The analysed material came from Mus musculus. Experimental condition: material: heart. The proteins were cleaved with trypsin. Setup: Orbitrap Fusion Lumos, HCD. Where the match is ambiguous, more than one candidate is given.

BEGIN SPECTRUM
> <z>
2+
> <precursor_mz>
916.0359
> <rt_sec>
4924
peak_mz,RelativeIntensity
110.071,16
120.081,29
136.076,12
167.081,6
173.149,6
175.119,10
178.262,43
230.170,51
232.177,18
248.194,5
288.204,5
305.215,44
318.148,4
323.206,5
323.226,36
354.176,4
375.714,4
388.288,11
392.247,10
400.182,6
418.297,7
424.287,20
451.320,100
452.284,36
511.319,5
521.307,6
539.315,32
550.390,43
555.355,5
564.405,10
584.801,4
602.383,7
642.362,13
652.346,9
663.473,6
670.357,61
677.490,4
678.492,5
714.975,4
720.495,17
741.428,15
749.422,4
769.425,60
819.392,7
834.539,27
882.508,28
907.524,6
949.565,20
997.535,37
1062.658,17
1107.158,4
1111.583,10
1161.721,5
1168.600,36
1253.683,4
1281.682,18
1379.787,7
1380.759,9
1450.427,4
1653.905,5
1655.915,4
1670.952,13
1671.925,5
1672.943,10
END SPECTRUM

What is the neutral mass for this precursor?
1830.057 Da = 2 × (m/z − 1.00728).

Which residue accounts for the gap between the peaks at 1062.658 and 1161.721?
Gap 99.063: valine (V), residue mass 99.068.

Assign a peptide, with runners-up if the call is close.
[+304.2071]-FSMVIDNGIVK[+304.2071] - firm, 99%

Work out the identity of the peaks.
451.320 is y1; 670.357 is b3; 769.425 is b4; 305.215 is intact tag; 550.390 is y2; 997.535 is b6; 452.284 is b1; 1168.600 is b8; 539.315 is b2; 120.081 is Imm-F; 882.508 is b5; 834.539 is y5; 424.287 is a1; 949.565 is y6; 1281.682 is b9; 1062.658 is y7; 720.495 is y4; 741.428 is a4; 642.362 is a3; 1111.583 is b7; 652.346 is b3-18; 1380.759 is b10; 1379.787 is y10; 400.182 is IDNG internal; 907.524 is p-17(2+); 521.307 is b2-18; 663.473 is y3; 1161.721 is y8; 511.319 is a2; 318.148 is SMV internal; 1253.683 is a9

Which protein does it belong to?
Peroxiredoxin-5, mitochondrial (Prdx5, P99029), residues 177 to 187.

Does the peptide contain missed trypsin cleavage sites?
No site was missed.

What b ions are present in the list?
b1, b2, b3, b4, b5, b6, b7, b8, b9 and b10.

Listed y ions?
y1, y2, y3, y4, y5, y6, y7, y8 and y10.